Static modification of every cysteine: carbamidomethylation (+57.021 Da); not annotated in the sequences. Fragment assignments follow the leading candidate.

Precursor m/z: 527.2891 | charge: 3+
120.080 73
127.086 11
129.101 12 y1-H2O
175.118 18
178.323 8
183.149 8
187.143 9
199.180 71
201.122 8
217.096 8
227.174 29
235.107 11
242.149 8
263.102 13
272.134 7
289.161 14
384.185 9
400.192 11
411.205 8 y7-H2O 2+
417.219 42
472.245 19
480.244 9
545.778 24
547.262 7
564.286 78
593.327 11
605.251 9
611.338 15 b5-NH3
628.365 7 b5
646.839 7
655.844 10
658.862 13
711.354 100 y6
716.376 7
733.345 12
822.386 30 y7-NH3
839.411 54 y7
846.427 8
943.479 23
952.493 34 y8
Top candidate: QMVLRIQDKAYSK, 0.80
Probably mixed in: FDLIFPIKDEADR/3 at m/z 526.94, with y1 175.118, b2 263.102, y5 605.251, y6 733.345, y7 846.427, y8 943.479

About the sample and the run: Digestion enzyme: trypsin. The experiment used Orbitrap Fusion Lumos as its mass spectrometer.